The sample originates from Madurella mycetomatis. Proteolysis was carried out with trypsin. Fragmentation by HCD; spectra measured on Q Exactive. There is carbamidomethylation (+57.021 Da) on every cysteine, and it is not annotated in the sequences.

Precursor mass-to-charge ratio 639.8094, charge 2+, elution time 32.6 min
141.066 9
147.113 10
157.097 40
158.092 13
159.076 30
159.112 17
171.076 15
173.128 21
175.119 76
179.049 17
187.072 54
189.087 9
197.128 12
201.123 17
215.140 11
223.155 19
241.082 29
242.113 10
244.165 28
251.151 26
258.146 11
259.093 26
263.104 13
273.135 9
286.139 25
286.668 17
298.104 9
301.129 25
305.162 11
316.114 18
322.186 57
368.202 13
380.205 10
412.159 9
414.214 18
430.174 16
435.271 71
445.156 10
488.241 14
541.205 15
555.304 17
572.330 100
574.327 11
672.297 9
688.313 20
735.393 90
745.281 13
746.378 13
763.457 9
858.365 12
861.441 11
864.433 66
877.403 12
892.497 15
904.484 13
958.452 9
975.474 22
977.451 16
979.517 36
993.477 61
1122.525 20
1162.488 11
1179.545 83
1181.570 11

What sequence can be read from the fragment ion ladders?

The precursor ion at m/z 639.8094 carries charge 2+, so its neutral mass is 1277.604 Da.

With water plus a proton (19.018) as the starting point, the y ladder from the C-terminus reads:
y1 175.119: +156.101 = R
y2 322.186: +147.067 = F
y3 435.271: +113.085 = L/I
y4 572.330: +137.059 = H
y5 735.393: +163.063 = Y
y6 864.433: +129.040 = E
y7 993.477: +129.044 = E
y8 1122.525: +129.048 = E
y9 1179.545: +57.020 = G
Between the last y ion and the whole peptide (MH+): 99.07 = V

For the b series, read from the N-terminus and start from a proton (1.007):
b(n) 157.097: +156.090 = a gap that could be R, or G + V
b(n) 286.139: +129.042 = E

Answer: the peptide is VGEEEYHLFR, with calculated mass 1277.604 Da. The ladders do not distinguish L from I.

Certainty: 99%
Ions assigned:
| m/z | ion |
|---|---|
| 572.330 | y4+ |
| 735.393 | y5+ |
| 1179.545 | y9+ |
| 175.119 | y1+ |
| 435.271 | y3+ |
| 864.433 | y6+ |
| 993.477 | y7+ |
| 322.186 | y2+ |
| 187.072 | internal GE |
| 157.097 | b2+ |
| 159.076 | internal GE-CO |
| 241.082 | internal EE-H2O |
| 259.093 | internal EE |
| 251.151 | internal HL |
| 301.129 | internal YH |
| 286.139 | b3+ |
| 975.474 | y7-H2O+ |
| 1122.525 | y8+ |
| 223.155 | internal HL-CO |
| 316.114 | internal GEE |
| 414.214 | internal YHL |
| 555.304 | y4-NH3+ |
| 430.174 | internal EYH |
| 488.241 | y7-H2O++ |
| 158.092 | y1-NH3+ |
| 368.202 | y5++ |
| 305.162 | y2-NH3+ |
| 258.146 | a3+ |
| 445.156 | internal GEEE |
| 273.135 | internal YH-CO |
| 298.104 | internal GEE-H2O |
| 412.159 | internal EYH-H2O |